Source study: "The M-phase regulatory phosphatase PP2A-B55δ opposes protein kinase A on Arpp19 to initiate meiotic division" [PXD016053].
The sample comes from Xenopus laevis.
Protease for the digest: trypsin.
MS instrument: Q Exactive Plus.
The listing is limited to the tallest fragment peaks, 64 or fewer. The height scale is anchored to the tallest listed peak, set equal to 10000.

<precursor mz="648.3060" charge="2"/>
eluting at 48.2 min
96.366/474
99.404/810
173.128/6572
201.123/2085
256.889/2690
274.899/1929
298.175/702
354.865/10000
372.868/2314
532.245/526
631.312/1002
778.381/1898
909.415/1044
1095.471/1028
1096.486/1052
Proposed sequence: SIADMFVNQDR - 0.99
Mods: none
Theoretical neutral mass: 1294.5976 Da
Precursor error: -0.1 ppm
Explained intensity: 41%
Bond coverage: 5 of 10
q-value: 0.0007
Observed mass: 1294.597 Da
Identified fragments:
| m/z | ion |
|---|---|
| 173.128 | a(2) |
| 201.123 | b(2) |
| 532.245 | y(4) |
| 631.312 | y(5) |
| 778.381 | y(6) |
| 909.415 | y(7) |
| 1095.471 | y(9) |